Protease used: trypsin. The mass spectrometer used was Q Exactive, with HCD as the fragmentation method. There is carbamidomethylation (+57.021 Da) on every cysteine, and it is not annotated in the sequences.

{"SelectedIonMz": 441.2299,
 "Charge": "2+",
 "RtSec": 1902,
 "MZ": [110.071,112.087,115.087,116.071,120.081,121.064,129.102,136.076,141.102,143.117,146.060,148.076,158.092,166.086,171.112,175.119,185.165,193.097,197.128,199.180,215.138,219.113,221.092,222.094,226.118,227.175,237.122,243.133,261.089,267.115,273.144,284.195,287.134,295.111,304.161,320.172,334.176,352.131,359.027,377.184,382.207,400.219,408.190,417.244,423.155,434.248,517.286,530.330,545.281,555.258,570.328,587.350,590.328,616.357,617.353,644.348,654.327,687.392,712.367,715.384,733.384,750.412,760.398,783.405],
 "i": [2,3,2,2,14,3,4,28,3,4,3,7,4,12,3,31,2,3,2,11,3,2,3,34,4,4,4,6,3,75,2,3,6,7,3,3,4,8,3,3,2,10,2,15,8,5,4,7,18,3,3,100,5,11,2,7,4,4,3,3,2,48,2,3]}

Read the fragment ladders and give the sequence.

In neutral form, the 2+ precursor at m/z 441.2299 has a mass of 880.445 Da.

Reading the y ions from the C-terminus, with water plus a proton (19.018) as the start:
y1 175.119: +156.101 = R
y2 304.161: +129.042 = E
y3 417.244: +113.083 = L/I
y4 530.330: +113.086 = L/I
y5 587.350: +57.020 = G
y6 750.412: +163.062 = Y
From: last y ion; to: whole peptide (MH+); difference: 131.04 = M

The b series is read from the N-terminus and starts from a proton (1.007):
b2 295.111: +294.104 = possibly F + M(+15.99), or M + Y
b3 352.131: +57.020 = G

matched_peptide = MYGILER; calculated_mass = 880.448 Da. Caveat: nothing in these steps tells L from I.

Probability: 99%
Fragment annotation:
175.119,y1
304.161,y2
417.244,y3
530.330,y4
587.350,y5
750.412,y6
295.111,b2
352.131,b3
158.092,y1-NH3
287.134,y2-NH3
400.219,y3-NH3
570.328,y5-NH3
733.384,y6-NH3
267.115,a2
143.117,int GI-CO
171.112,int GI
193.097,int YG-CO
199.180,int IL-CO
215.138,int LE-CO
221.092,int YG
227.175,int IL
243.133,int LE
284.195,int GIL
334.176,int YGI
112.087,Imm-R-NH3
136.076,Imm-Y